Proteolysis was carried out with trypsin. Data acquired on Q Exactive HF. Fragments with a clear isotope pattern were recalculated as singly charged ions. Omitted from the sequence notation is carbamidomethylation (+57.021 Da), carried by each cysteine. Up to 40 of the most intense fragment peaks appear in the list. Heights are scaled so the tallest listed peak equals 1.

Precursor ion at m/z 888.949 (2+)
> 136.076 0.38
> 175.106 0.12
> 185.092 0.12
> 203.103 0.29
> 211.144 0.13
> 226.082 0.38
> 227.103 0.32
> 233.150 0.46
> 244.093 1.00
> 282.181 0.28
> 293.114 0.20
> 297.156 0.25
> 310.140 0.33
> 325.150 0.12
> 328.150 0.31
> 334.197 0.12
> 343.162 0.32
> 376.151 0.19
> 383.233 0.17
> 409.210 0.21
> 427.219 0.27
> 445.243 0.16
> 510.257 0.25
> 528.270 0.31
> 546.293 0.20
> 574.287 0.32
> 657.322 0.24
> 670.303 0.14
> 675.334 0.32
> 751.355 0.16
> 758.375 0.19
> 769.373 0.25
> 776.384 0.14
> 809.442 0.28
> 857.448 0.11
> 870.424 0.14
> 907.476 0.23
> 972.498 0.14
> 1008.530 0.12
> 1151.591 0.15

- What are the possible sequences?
  ENVPETVTPLAYETTI 99%

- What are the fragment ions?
  136.076 is imm Y | 175.106 is TT-CO internal | 185.092 is TT-H2O internal | 203.103 is TT internal | 211.144 is PL internal | 226.082 is b2-H2O | 227.103 is PE internal | 233.150 is y2 | 244.093 is b2 | 282.181 is PLA internal | 293.114 is YE internal | 310.140 is PET-H2O internal | 325.150 is b3-H2O | 328.150 is PET internal | 334.197 is y3 | 343.162 is b3 | 427.219 is VPET internal | 445.243 is PLAY internal | 528.270 is PETVT internal | 574.287 is PLAYE internal | 670.303 is b6 | 675.334 is PLAYET internal | 751.355 is b7-H2O | 769.373 is b7 | 870.424 is b8 | 907.476 is y8 | 1008.530 is y9 | 1151.591 is b11

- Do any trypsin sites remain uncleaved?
  None present.

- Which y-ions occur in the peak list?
  y2, y3, y8 and y9.